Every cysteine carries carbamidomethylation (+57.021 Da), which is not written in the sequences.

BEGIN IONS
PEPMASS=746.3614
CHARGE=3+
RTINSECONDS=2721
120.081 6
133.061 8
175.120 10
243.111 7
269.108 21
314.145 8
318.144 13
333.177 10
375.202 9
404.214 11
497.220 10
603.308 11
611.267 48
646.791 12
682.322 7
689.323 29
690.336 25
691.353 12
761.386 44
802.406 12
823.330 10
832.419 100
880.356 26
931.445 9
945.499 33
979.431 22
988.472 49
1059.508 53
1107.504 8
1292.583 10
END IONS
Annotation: 243.111 is int AGN; 269.108 is b2; 314.145 is int AGNA; 333.177 is y3; 404.214 is y4; 497.220 is b4; 603.308 is y6; 611.267 is b5; 646.791 is b13++; 690.336 is y7; 761.386 is y8; 823.330 is b7; 832.419 is y9; 880.356 is b8; 945.499 is y10; 979.431 is b9; 1107.504 is b11; 1292.583 is b13
Rank 1: MHDLNPDGVAGNAIAASAQAGEK
Confidence: 99%
Mods: none | Elemental formula: C92H149N29O34S | Monoisotopic mass: 2236.0542 Da | Matched intensity: 66% | Species: Brucella abortus | Order not shown by the fragments: M1-H2, D3-L4, P6-D7, A10-G11, N12-A13, A18-Q19, G21-K23

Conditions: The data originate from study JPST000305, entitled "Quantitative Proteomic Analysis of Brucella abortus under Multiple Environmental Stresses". Taxonomy: Brucella abortus. Brucella abortus was exposed for 3 h to seven single stresses (serum, nutrient starvation, acid/heat/salt/osmotic, peroxide/nitric oxide, oxygen deficiency, iron limitation, polymyxin B) and a combined multi-stress, then compared with a control grown in tryptic soy broth. Label-free proteomics quantified the proteome changes, with two biological and two technical replicates per condition. Conditions of this sample: strain: 104-M; material: cells. enzyme=trypsin. The spectra were recorded on Q Exactive.